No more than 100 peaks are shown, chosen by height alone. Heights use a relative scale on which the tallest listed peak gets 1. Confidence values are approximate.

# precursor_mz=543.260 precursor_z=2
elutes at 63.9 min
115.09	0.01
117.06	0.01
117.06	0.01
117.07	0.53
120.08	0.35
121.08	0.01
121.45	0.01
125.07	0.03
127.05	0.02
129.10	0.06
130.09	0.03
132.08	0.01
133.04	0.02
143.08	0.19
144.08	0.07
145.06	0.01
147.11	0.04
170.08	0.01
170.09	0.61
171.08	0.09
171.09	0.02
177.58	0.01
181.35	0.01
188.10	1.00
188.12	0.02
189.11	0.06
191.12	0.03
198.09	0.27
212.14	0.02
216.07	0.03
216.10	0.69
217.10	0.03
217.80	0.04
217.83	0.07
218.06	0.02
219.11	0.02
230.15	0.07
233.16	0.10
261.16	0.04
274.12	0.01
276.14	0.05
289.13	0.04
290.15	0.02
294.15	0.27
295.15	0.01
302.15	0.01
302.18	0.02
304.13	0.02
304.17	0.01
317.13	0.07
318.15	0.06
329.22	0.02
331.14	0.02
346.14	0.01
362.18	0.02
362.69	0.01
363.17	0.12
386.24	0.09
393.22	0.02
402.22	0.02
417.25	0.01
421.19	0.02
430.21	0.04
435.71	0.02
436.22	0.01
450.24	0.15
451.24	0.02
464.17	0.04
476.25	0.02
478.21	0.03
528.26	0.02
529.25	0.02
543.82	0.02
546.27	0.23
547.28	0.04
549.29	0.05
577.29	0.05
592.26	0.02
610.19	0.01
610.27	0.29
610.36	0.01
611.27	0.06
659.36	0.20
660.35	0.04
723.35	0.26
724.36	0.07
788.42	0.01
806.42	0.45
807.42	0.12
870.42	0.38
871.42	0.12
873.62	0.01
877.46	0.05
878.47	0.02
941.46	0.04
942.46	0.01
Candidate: (+57.02)-SAFLC(+57.02)GVM(+15.99)K (85%)
Modified residues: carbamidomethylation on the N-terminus, carbamidomethylation on C5 and oxidation on M8
Monoisotopic mass: 1084.5045 Da
Intensity explained: 79%
Cleavages seen: 8 of 8
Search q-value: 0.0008
Stretches of unproven order: none
Interpreted peaks: a1 117.07; Imm-F 120.08; Imm-F isotope 121.08; y1-18 129.10; y1-17 130.09; Imm-C(cam) 133.04; b1 145.06; y1 147.11; a2 188.10; a2 isotope 189.11; internal AF-28 191.12; b2-18 198.09; b2 216.10; b2 isotope 217.10; internal C(+57.02)G 218.06; internal AF 219.11; y2-64 230.15; internal FL-28 233.16; internal FL 261.16; internal LC(+57.02) 274.12; y2-18 276.14; y2 294.15; y2 isotope 295.15; internal GVM(+15.99) 304.13; internal C(+57.02)GV 317.13; y3-64 329.22; internal LC(+57.02)G 331.14; y6^2 362.18; b3 363.17; y4-64 386.24; y3 393.22; internal FLC(+57.02) 421.19; internal LC(+57.02)GV 430.21; y7^2 435.71; y7^2 isotope 436.22; y4 450.24; y4 isotope 451.24; b4 476.25; internal FLC(+57.02)G 478.21; y5-64 546.27; y5-64 isotope 547.28; y5 610.27; y5 isotope 611.27; y6-64 659.36; y6 723.35; y6 isotope 724.36; y7-64 806.42; y7-64 isotope 807.42; y7 870.42; y7 isotope 871.42; y8-64 877.46; y8-64 isotope 878.47; y8 941.46; y8 isotope 942.46

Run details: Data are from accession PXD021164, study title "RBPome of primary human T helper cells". The sample was sourced from Homo sapiens. Digestion: trypsin. Which instrument and fragmentation? Q Exactive HF and HCD.